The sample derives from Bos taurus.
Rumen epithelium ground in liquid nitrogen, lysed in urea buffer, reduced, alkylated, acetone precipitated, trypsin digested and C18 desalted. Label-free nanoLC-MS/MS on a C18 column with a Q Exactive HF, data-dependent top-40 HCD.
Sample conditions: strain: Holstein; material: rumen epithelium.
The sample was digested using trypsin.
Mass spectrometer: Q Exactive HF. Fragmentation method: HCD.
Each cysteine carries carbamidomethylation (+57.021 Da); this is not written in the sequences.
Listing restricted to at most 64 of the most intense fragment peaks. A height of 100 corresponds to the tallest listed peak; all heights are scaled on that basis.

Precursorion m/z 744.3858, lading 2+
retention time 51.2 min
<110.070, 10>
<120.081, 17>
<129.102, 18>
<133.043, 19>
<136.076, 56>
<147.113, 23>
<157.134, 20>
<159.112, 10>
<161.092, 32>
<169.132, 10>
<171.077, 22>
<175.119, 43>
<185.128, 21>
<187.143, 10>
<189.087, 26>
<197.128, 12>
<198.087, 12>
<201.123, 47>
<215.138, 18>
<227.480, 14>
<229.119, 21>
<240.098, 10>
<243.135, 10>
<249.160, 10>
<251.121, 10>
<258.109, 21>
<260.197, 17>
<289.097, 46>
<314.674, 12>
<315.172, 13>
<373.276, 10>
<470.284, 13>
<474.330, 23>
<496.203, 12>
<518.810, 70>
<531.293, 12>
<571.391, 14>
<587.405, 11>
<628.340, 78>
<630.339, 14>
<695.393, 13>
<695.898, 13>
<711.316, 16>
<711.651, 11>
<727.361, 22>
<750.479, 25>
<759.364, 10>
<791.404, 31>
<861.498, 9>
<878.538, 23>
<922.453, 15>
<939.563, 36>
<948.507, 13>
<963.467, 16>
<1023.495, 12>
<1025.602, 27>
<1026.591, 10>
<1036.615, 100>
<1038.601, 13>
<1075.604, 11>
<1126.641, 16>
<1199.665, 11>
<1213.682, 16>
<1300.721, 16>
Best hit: GACYPPVGDLLIGR
Assignment confidence: 0.90
Modifications: only the fixed ones
Precursor mass error: -2.1 ppm
Intensity explained: 30%
Bonds covered: 5 of 13
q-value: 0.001
Species: Bos taurus
Precursor neutral mass: 1486.757 Da
Assigned peaks:
133.043 → Imm-C(cam)
136.076 → Imm-Y
175.119 → y1+
289.097 → b3+
470.284 → y9++
518.810 → y10++
571.391 → y5+
939.563 → y9+
1036.615 → y10+
1199.665 → y11+